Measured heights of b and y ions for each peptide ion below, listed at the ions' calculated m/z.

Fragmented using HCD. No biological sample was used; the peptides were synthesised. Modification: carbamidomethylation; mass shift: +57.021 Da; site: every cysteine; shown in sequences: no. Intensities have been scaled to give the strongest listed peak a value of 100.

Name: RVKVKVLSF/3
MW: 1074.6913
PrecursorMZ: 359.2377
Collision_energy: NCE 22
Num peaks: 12
166.086 42 y1+
242.174 2 b4++
253.118 12 y2+
256.177 2 b2+
306.221 2 b5++
355.755 3 b6++
384.272 4 b3+
412.297 29 b7++
455.813 100 b8++
483.340 2 b4+
593.366 4 y5+
692.434 2 y6+

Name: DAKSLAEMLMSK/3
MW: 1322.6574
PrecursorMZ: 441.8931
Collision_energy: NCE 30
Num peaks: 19
147.113 36 y1+
187.071 8 b2+
234.145 100 y2+
239.638 9 y4++
258.145 4 b5++
305.159 4 y5++
315.166 10 b3+
358.185 3 b7++
365.185 97 y3+
402.198 16 b4+
478.269 88 y4+
515.282 51 b5+
569.304 9 y10++
586.320 45 b6+
609.310 75 y5+
715.362 43 b7+
738.352 32 y6+
809.390 8 y7+
846.403 13 b8+

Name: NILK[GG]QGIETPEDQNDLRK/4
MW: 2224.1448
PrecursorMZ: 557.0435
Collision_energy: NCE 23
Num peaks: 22
228.134 18 b2+
341.218 3 b3+
372.188 4 y9+++
387.217 2 y6++
405.870 1 y10+++
416.298 1 y3+
441.264 2 b7++
444.730 1 y7++
548.273 4 y14+++
556.309 1 b9++
557.778 50 y9++
608.302 15 y10++
628.985 18 y15+++
666.680 100 y16+++
672.823 29 y11++
693.687 1 b17+++
704.375 4 y17+++
729.365 3 y12++
757.876 11 y13++
768.436 2 b6+
821.905 7 y14++
1114.549 1 y9+

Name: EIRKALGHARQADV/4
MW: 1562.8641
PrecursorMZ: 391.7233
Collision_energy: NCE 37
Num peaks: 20
118.086 100 y1+
233.113 24 y2+
299.687 10 b5++
302.515 3 b8+++
378.228 43 b10+++
398.707 10 y7++
420.914 15 b11+++
444.593 10 b12+++
453.269 46 b8++
482.936 21 b13+++
488.788 8 b9++
527.330 27 b4+
566.839 37 b10++
588.310 8 y5+
598.367 29 b5+
630.868 12 b11++
659.347 26 y6+
711.451 10 b6+
768.473 18 b7+
905.532 4 b8+

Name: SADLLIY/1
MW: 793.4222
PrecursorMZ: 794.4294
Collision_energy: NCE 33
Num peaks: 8
159.076 6 b2+
182.081 3 y1+
274.103 78 b3+
295.165 11 y2+
387.187 100 b4+
408.249 2 y3+
500.271 56 b5+
613.356 3 b6+

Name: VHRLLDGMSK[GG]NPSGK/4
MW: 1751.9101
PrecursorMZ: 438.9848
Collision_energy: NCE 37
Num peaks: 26
147.113 26 y1+
194.613 21 y4++
197.121 5 b3++
204.134 46 y2+
237.135 13 b2+
253.664 3 b4++
291.166 63 y3+
308.169 2 b8+++
310.206 4 b5++
367.719 10 b6++
388.219 100 y4+
393.236 12 b3+
396.230 19 b7++
416.220 2 y7++
417.892 1 b10+++
461.750 10 b8++
502.262 18 y5+
505.266 9 b9++
506.320 6 b4+
619.404 6 b5+
626.335 3 b10++
734.431 26 b6+
791.452 32 b7+
831.432 2 y7+
922.493 16 b8+
1009.525 9 b9+

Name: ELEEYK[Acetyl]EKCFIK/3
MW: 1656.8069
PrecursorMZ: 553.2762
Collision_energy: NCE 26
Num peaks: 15
147.113 10 y1+
243.134 5 b2+
260.197 3 y2+
348.199 2 y5++
407.265 2 y3+
412.720 5 y6++
497.773 35 y7++
567.296 5 y4+
579.305 67 y8++
643.826 71 y9++
695.391 3 y5+
708.347 100 y10++
764.889 6 y11++
824.433 5 y6+
994.539 2 y7+

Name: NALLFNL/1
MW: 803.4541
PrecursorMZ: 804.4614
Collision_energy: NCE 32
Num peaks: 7
186.087 23 b2+
246.145 12 y2+
299.171 100 b3+
393.213 4 y3+
412.255 21 b4+
506.297 2 y4+
559.324 4 b5+

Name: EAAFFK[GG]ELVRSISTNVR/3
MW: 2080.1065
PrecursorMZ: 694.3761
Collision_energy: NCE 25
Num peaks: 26
175.119 1 y1+
201.087 13 b2+
272.124 16 b3+
419.193 5 b4+
466.767 18 y8++
489.278 4 y4+
516.301 15 y9++
566.261 2 b5+
572.844 9 y10++
576.310 45 y5+
637.365 26 y11++
653.351 5 b10++
689.394 4 y6+
696.867 6 b11++
753.409 7 b12++
758.434 61 y12++
776.426 5 y7+
796.925 2 b13++
808.399 2 b6+
831.968 100 y13++
905.502 65 y14++
937.441 2 b7+
941.021 47 y15++
976.539 3 y16++
1050.526 2 b8+
1149.594 1 b9+